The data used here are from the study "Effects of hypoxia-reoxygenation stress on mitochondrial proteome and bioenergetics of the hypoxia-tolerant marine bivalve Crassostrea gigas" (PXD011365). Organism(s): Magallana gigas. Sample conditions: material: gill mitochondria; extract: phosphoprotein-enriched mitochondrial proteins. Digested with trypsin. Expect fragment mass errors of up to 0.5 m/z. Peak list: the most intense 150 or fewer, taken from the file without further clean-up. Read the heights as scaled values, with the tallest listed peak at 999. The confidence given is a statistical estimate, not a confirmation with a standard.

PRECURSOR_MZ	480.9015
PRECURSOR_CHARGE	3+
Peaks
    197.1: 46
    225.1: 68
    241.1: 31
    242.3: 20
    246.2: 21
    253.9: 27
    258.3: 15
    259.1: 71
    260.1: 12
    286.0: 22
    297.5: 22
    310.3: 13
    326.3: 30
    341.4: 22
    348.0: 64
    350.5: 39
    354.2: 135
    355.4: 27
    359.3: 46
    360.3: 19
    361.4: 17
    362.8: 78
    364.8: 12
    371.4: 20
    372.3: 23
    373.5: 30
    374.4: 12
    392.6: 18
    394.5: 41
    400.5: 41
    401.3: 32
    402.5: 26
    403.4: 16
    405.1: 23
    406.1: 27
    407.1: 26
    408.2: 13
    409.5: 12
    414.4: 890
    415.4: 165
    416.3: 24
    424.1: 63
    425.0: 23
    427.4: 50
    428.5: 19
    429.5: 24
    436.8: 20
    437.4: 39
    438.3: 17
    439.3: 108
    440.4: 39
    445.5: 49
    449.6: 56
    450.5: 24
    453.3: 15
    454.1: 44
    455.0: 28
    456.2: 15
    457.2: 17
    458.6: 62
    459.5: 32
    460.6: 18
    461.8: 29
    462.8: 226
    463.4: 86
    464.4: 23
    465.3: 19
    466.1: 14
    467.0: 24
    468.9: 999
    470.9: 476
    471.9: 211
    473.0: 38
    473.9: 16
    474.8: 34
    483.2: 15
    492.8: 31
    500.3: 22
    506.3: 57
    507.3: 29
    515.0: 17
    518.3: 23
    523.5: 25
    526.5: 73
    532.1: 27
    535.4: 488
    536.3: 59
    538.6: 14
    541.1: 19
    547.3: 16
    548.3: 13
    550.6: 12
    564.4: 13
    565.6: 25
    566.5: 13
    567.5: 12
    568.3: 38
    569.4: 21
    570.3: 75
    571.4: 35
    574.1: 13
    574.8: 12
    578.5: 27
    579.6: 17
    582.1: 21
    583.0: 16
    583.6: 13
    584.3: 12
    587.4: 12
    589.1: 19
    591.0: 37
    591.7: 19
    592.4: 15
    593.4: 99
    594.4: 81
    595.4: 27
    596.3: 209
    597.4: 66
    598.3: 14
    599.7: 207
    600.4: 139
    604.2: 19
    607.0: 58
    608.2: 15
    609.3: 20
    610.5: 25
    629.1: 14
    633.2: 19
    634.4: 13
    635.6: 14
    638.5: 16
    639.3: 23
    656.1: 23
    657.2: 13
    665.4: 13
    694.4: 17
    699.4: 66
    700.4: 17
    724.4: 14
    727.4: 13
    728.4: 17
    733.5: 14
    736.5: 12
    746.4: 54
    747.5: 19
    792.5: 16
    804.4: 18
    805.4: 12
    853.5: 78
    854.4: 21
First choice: ELEELKEMYEK (confidence 0.99)
Molecular formula: C63H101N13O23S | Monoisotopic mass: 1439.6854 Da | Matched intensity: 35% | Protein match: Myosin heavy chain, non-muscle (CGI_10008717, K1QXX7) | Taxon: Magallana gigas | Residues whose order the peaks leave open: E1-L2, Y9-K11
Annotated peaks:
m/z 354.2: b3-H2O+
m/z 355.4: b3-H2O+ 13C
m/z 414.4: y6++
m/z 439.3: y3+
m/z 440.4: y3+ 13C
m/z 470.9: y7++
m/z 535.4: y8++
m/z 570.3: y4+
m/z 571.4: y4+ 13C
m/z 596.3: b5-H2O+
m/z 597.4: b5-H2O+ 13C
m/z 599.7: y9++
m/z 699.4: y5+
m/z 700.4: y5+ 13C